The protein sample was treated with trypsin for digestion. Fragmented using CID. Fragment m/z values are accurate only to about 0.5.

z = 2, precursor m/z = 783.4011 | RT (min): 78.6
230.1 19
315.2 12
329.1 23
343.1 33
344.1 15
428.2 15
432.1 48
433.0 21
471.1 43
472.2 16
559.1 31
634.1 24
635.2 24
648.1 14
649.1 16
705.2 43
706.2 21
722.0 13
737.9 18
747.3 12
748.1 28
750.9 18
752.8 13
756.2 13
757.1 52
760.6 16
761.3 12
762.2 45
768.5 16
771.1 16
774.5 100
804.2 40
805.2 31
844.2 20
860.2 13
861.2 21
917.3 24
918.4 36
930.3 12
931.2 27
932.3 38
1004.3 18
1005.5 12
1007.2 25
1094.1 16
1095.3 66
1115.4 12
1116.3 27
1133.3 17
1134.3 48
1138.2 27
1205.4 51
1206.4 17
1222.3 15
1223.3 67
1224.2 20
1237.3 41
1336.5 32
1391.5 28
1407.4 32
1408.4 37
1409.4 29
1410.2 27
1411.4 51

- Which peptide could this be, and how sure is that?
  [TMT6plex]-VVMWVC[Carbamidomethyl]NLC[Carbamidomethyl]R
Estimated confidence: high

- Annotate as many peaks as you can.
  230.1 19 unassigned
315.2 12 unassigned
329.1 23 b_1
343.1 33 unassigned
344.1 15 unassigned
428.2 15 b_2
432.1 48 unassigned
433.0 21 unassigned
471.1 43 unassigned
472.2 16 unassigned
559.1 31 b_3
634.1 24 unassigned
635.2 24 unassigned
648.1 14 unassigned
649.1 16 unassigned
705.2 43 unassigned
706.2 21 unassigned
722.0 13 y_5
737.9 18 unassigned
747.3 12 unassigned
748.1 28 unassigned
750.9 18 unassigned
752.8 13 unassigned
756.2 13 unassigned
757.1 52 unassigned
760.6 16 unassigned
761.3 12 unassigned
762.2 45 unassigned
768.5 16 unassigned
771.1 16 unassigned
774.5 100 parent-18^2
804.2 40 unassigned
805.2 31 unassigned
844.2 20 b_5
860.2 13 unassigned
861.2 21 unassigned
917.3 24 unassigned
918.4 36 unassigned
930.3 12 unassigned
931.2 27 unassigned
932.3 38 unassigned
1004.3 18 b_6
1005.5 12 b_6 13C
1007.2 25 y_7
1094.1 16 unassigned
1095.3 66 unassigned
1115.4 12 unassigned
1116.3 27 unassigned
1133.3 17 unassigned
1134.3 48 unassigned
1138.2 27 y_8
1205.4 51 unassigned
1206.4 17 unassigned
1222.3 15 unassigned
1223.3 67 unassigned
1224.2 20 unassigned
1237.3 41 y_9
1336.5 32 unassigned
1391.5 28 b_9
1407.4 32 unassigned
1408.4 37 unassigned
1409.4 29 unassigned
1410.2 27 unassigned
1411.4 51 unassigned

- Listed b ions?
  b1, b2, b3, b5, b6 and b9.

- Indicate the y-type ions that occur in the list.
  y5, y7, y8 and y9.

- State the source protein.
  Regulating synaptic membrane exocytosis protein 1 (Rims1, Q99NE5), residues 180 to 189; it is shared, with other genes numbering 2.

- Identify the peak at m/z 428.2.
  That peak, m/z 428.2, is b_2: the first 2 residues (VV), charge 1+.